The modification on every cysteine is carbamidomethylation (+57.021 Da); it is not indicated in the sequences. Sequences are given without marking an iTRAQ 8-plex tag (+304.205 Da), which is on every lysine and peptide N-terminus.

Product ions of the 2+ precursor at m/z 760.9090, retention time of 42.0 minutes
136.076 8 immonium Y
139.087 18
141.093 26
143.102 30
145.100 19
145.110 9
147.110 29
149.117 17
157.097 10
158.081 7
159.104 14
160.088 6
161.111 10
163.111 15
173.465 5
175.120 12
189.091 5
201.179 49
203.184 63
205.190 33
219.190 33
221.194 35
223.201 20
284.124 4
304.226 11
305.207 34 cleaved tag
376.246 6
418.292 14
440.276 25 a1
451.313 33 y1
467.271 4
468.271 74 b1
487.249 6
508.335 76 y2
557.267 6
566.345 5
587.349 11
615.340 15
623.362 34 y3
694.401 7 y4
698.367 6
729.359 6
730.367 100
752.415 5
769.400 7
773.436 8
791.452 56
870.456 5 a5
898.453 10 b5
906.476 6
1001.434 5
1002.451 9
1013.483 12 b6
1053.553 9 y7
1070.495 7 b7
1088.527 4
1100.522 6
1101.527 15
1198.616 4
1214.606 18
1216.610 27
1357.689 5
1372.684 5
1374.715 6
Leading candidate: YPFDADGK, 80% / YFPDADGK, 15%
The peaks leave doubt about the order of one residue pair.

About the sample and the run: The sample material stems from Sus scrofa domesticus. Conditions of this sample: run type: fraction series; strain: Duroc x Landrace x Large White crossbred; material: longissimus dorsi skeletal muscle; multiplexed diets: control (1.31% lysine), lysine deficiency (0.83% lysine), lysine rescue, pooled reference; fraction: 8. Proteins were subjected to digestion with trypsin. Peptides were fragmented with HCD and the spectra were recorded on Orbitrap Fusion.